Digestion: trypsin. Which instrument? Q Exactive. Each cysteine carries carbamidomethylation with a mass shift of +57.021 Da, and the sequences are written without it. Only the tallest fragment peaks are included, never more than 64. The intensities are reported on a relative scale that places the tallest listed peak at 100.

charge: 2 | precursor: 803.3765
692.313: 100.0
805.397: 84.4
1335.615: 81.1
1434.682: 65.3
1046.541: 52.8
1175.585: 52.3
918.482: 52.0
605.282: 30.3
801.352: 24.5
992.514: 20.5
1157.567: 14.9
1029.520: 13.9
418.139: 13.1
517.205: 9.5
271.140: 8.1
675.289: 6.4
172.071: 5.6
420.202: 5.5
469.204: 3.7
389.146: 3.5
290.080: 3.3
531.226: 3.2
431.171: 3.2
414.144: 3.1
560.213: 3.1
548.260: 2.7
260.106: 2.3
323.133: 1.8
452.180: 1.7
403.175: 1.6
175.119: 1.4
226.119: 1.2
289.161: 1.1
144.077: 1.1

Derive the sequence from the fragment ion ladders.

The neutral mass calculated from the precursor m/z 803.3765 and charge 2+ is 1604.738 Da.

y ladder (C-terminus first), start = water + proton (19.018):
y1 175.119: +156.101 = R
y2 289.161: +114.042 = N
y3 420.202: +131.041 = M
y4 548.260: +128.058 = Q
y5 605.282: +57.022 = G
y6 692.313: +87.031 = S
y7 805.397: +113.084 = L/I
y8 918.482: +113.085 = L/I
y9 1046.541: +128.059 = Q
y10 1175.585: +129.044 = E
y11 1335.615: +160.030 = C(+57.02)
y12 1434.682: +99.067 = V
Going from the last y ion to the whole peptide (MH+): 171.06 = tentatively G + N, order unknown

b ladder from the N-terminus, baseline proton = 1.007:
b(n) 172.071: +171.064 = tentatively G + N, order unknown
b(n) 271.140: +99.069 = V
b(n) 431.171: +160.031 = C(+57.02)
b(n) 560.213: +129.042 = E
b(n) 801.352: +241.139 = tentatively L/I + Q, order unknown

Sequence with mass gaps: [gap 171.064]VCEQLLSGQMNR. Read L as L or I.

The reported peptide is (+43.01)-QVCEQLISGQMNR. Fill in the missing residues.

(+43.01)-Q weighs 171.064, for the gap of 171.064.
Calculated mass 1604.740 Da; observed 1604.738 Da.

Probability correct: 90%
Marked peaks:
mz,ion
175.119,y1
289.161,y2
420.202,y3
548.260,y4
605.282,y5
692.313,y6
805.397,y7
918.482,y8
1046.541,y9
1175.585,y10
1335.615,y11
1434.682,y12
172.071,b1
271.140,b2
431.171,b3
560.213,b4
801.352,b6
675.289,y6-17
1029.520,y9-17
1157.567,y10-18
414.144,b3-17
144.077,a1
403.175,a3
260.106,internal VC
290.080,internal CE
389.146,internal VCE
418.139,internal CEQ
517.205,internal VCEQ
531.226,internal CEQL